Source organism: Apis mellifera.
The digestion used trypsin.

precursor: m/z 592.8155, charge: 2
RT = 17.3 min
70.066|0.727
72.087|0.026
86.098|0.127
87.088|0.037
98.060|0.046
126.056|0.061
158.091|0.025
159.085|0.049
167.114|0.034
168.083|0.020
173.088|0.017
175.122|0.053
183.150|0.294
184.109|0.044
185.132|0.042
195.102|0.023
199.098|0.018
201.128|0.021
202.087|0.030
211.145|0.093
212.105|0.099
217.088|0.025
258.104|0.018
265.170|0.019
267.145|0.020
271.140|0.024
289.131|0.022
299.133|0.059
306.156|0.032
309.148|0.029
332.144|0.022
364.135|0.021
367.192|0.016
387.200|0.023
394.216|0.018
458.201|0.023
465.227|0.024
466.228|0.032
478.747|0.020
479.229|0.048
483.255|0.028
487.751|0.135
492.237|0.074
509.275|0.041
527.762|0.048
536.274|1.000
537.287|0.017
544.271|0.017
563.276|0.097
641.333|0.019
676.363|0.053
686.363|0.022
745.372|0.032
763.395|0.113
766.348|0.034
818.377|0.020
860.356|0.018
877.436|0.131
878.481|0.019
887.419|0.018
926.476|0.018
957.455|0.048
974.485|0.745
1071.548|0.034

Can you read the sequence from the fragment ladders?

Since the precursor at m/z 592.8155 has charge 2+, its neutral mass is 1183.616 Da.

From a start of water plus a proton (19.018), the y ions read from the C-terminal end:
y1 175.122: +156.104 = R
y2 306.156: +131.034 = M
y3 492.237: +186.081 = W
y4 563.276: +71.039 = A
y5 676.363: +113.087 = L/I
y6 763.395: +87.032 = S
y7 877.436: +114.041 = N
y8 974.485: +97.049 = P
y9 1071.548: +97.063 = P
Subtract the last y ion from the whole peptide (MH+): 113.08 = L/I

b ladder as read from the N-terminus, with a proton (1.007) as the base:
b2 211.145: +210.138 = a gap that could be L/I + P
b? 509.275: +298.130 = a gap (residues unknown)

Assigned peptide IPPNSLAWMR, theoretical mass 1183.617 Da. The mass differences alone cannot distinguish L from I.

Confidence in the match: firm, 99%
Marked peaks: P immonium (70.066); L/I immonium (86.098); y1-NH3 (158.091); y1 (175.122); a2 (183.150); internal-PN-CO (184.109); internal-LA (185.132); internal-NS (202.087); b2 (211.145); internal-PN (212.105); y2-NH3 (289.131); internal-PNS (299.133); y2 (306.156); y8-H2O++ (478.747); y8-NH3++ (479.229); internal-PNSLA (483.255); y8++ (487.751); y3 (492.237); b5 (509.275); y9-NH3++ (527.762); y9++ (536.274); y4 (563.276); y5 (676.363); y6-H2O (745.372); y6 (763.395); y7 (877.436); y8-NH3 (957.455); y8 (974.485); y9 (1071.548)